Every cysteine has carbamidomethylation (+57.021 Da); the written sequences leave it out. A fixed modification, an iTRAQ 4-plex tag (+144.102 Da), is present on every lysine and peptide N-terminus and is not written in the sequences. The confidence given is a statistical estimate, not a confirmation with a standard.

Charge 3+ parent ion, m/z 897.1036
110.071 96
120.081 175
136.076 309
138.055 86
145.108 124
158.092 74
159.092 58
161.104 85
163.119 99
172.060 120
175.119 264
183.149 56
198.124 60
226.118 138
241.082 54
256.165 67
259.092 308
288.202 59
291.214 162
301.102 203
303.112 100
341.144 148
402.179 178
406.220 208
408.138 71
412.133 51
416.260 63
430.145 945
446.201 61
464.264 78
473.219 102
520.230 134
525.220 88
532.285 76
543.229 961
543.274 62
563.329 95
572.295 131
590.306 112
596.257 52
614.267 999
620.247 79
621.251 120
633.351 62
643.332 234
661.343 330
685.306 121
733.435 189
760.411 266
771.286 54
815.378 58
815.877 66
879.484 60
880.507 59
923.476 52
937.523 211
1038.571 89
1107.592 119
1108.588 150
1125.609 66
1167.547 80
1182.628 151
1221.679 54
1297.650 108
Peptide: FNPSAVYEDPQDGSTGFGLFQIR
Estimated probability: 99%
Elemental formula: C119[13C]3H177N30[15N]O38 | Backbone bonds with an ion: 17 of 22 | Protein match: Lysozyme-like protein 4 (Lyzl4, Q9D925) | Location: 57-79 | Species: Mus musculus | Neutral mass: 2688.289 Da
Fragment assignments: 175.119 [y1], 288.202 [y2], 416.260 [y3], 563.329 [y4], 733.435 [y6], 880.507 [y7], 937.523 [y8], 1038.571 [y9], 1125.609 [y10], 1182.628 [y11], 1297.650 [y12], 406.220 [b2], 590.306 [b4], 661.343 [b5], 760.411 [b6], 923.476 [b7], 1167.547 [b9], 158.092 [y1-NH3], 1107.592 [y10-H2O], 1108.588 [y10-NH3], 572.295 [b4-H2O], 643.332 [b5-H2O], 633.351 [a5], 341.144 [int. DPQ], 408.138 [int. YED], 120.081 [imm. F], 136.076 [imm. Y], 145.108 [cleaved tag]

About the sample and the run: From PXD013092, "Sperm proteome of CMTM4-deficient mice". The sample was obtained from Mus musculus. Experimental condition: material: sperm; itraq mix: Cmtm4 knockout and wild type. Proteolytic enzyme: trypsin. MS/MS acquired on Q Exactive.